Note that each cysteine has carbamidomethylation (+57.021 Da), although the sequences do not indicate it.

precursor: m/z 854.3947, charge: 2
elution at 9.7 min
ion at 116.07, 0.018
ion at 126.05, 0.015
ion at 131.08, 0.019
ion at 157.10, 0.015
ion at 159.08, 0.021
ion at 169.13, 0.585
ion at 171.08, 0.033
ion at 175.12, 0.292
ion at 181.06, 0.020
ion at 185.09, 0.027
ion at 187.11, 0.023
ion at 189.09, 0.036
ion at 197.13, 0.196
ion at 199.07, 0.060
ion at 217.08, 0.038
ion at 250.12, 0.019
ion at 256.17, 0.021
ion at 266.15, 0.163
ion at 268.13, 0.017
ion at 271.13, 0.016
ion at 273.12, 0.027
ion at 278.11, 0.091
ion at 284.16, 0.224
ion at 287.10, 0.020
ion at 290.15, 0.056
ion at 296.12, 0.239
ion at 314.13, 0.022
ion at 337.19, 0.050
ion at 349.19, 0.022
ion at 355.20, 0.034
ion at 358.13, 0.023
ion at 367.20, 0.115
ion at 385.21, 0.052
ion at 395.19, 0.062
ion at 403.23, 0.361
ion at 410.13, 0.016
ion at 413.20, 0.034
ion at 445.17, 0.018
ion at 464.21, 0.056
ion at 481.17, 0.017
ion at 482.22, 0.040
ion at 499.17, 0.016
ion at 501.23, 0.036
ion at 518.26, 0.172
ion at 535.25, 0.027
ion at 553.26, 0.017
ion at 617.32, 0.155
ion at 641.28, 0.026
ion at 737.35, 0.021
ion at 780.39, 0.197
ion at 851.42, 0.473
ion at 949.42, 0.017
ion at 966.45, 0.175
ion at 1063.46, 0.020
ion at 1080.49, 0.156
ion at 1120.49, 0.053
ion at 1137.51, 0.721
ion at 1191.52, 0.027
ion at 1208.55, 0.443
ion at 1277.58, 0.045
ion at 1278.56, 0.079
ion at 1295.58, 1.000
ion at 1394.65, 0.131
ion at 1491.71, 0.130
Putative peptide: ESPVSAGNDAYVDLDR 99%
Chemical formula: C71H110N20O29
Monoisotopic mass: 1706.7748 Da
Error: +0.1 ppm
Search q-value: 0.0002
What each peak is:
175.12 y1
290.15 y2
403.23 y3
518.26 y4
617.32 y5
780.39 y6
851.42 y7
966.45 y8
1080.49 y9
1137.51 y10
1208.55 y11
1295.58 y12
1394.65 y13
1491.71 y14
217.08 b2
314.13 b3
413.20 b4
273.12 y2-NH3
501.23 y4-NH3
949.42 y8-NH3
1120.49 y10-NH3
1191.52 y11-NH3
1277.58 y12-H2O
1278.56 y12-NH3
737.35 y14-H2O(2+)
199.07 b2-H2O
296.12 b3-H2O
395.19 b4-H2O
482.22 b5-H2O
553.26 b6-H2O
189.09 a2
385.21 a4
131.08 SA-CO internal
157.10 SP-CO internal
159.08 SA internal
169.13 PV-CO internal
185.09 SP internal
187.11 VS internal
197.13 PV internal
266.15 SPV-H2O internal
284.16 SPV internal
287.10 GND internal
355.20 PVSA internal
358.13 AGND internal

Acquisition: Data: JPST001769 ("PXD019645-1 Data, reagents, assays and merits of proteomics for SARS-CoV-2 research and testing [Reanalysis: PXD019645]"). Digest: trypsin. Mass spectrometer used: Orbitrap Fusion Lumos.